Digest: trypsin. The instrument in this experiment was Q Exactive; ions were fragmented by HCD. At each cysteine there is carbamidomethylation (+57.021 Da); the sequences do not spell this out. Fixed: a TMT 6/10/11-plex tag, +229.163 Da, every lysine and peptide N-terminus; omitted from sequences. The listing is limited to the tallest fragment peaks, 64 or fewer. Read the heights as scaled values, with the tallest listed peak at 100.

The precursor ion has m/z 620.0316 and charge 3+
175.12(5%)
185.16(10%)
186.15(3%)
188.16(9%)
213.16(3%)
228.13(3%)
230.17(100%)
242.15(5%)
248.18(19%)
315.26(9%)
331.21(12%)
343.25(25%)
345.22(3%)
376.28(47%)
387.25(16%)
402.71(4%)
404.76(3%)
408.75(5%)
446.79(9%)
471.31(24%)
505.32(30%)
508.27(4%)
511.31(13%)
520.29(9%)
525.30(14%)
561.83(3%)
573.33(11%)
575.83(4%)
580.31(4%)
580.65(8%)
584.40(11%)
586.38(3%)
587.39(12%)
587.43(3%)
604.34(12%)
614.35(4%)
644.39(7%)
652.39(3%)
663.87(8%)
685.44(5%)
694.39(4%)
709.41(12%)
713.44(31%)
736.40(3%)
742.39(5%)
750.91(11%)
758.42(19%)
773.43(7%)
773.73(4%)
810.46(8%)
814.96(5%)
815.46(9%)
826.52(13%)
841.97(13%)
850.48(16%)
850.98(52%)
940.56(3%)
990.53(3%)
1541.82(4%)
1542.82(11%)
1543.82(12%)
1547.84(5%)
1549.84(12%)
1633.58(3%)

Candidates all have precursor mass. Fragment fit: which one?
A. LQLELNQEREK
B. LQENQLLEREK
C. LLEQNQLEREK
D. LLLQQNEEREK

A - LQLELNQEREK. A count of matched b and y ions gives 12 for A, 7 for B, 7 for C and 5 for D.

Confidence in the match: 99%
Interpreted peaks:
m/z 230.17: cleaved tag
m/z 315.26: a1
m/z 331.21: y3²⁺
m/z 343.25: b1
m/z 376.28: y1
m/z 471.31: b2
m/z 505.32: y2
m/z 508.27: y6-NH3²⁺
m/z 573.33: y7²⁺
m/z 584.40: b3
m/z 614.35: precursor-NH3³⁺
m/z 644.39: y3-NH3
m/z 685.44: a4
m/z 694.39: y9²⁺
m/z 713.44: b4
m/z 758.42: y10²⁺
m/z 773.43: y4-NH3
m/z 826.52: b5
m/z 940.56: b6